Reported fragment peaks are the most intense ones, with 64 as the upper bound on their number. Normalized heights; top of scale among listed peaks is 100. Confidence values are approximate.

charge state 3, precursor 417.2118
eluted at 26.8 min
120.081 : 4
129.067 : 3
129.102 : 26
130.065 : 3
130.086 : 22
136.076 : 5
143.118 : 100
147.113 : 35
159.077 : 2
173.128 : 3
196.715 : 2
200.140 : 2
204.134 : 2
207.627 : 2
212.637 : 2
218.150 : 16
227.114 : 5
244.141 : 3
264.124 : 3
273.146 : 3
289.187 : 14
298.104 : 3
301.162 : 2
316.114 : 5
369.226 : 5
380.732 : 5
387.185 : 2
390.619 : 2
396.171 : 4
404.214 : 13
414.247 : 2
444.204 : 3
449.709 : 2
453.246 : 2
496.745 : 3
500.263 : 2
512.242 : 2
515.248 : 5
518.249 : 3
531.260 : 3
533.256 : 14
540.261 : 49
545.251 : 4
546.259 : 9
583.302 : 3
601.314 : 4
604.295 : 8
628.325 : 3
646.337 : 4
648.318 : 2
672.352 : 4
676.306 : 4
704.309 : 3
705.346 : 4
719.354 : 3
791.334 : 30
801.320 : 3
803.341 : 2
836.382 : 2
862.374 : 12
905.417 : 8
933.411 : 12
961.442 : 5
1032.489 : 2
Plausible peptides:
1. [+57.0215]-LSRMTAEDAAK, 90%
Molecular formula: C50H88N16O19S; Mass error: +0.3 ppm; Matched intensity: 67%; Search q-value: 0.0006
Fragment annotation: 143.118 (a1), 540.261 (y10++), 147.113 (y1), 129.102 (y1-H2O), 130.086 (y1-NH3), 218.150 (y2), 533.256 (y5), 289.187 (y3), 404.214 (y4), 604.295 (y6), 515.248 (y5-H2O), 316.114 (int AED), 961.442 (b8), 705.346 (y7), 646.337 (b5), 298.104 (int AED-H2O), 496.745 (y9++), 531.260 (y10-H2O++), 244.141 (int SR), 628.325 (b5-H2O), 273.146 (b4++), 207.627 (b3++), 414.247 (b3), 836.382 (y8), 387.185 (y4-NH3), 200.140 (y2-H2O)

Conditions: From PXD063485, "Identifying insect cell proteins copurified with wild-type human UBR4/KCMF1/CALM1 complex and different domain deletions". Taxon: Trichoplusia ni. Sample conditions: strain: High Five cells; material: purified recombinant human UBR4/KCMF1/CALM1 complex with copurified insect proteins; extract: HisTrap affinity and size-exclusion purification. The proteins were cleaved with trypsin. Fragmentation: HCD; instrument: Orbitrap Exploris 480.